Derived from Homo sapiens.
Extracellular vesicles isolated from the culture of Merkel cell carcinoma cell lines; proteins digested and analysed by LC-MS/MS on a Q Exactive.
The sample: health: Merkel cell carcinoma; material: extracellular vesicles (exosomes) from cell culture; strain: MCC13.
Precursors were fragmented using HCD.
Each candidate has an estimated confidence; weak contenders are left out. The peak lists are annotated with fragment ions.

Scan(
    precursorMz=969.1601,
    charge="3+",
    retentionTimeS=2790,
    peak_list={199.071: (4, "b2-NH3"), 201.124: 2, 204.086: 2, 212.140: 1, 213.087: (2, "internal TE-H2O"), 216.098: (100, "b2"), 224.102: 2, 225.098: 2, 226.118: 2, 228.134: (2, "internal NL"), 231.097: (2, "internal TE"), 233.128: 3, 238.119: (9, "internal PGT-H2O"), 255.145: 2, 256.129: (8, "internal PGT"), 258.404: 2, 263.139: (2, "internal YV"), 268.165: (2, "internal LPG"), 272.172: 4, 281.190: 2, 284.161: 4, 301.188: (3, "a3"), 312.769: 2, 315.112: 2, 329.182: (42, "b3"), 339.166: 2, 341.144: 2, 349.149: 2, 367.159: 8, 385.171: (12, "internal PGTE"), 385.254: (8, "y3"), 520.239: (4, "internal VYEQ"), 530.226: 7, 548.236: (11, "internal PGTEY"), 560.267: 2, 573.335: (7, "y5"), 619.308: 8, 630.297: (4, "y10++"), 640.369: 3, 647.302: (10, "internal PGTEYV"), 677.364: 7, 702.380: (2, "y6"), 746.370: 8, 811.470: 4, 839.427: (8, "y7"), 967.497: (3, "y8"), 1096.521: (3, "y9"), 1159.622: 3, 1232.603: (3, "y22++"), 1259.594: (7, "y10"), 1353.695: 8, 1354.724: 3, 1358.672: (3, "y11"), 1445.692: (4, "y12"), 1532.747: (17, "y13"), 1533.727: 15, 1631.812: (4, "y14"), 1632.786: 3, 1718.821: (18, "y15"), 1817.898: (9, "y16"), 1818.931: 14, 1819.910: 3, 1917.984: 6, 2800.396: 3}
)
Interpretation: TNLLPGTEYVVSVSSVYEQHESTPLR (confidence 95%)
PTMs: none
Calculated mass: 2904.4505 Da
Bonds covered: 16 of 25
From protein: Fibronectin (FN1, P02751)
Residues: 1417-1442
Protein's organism: Homo sapiens
Neutral mass: 2904.458 Da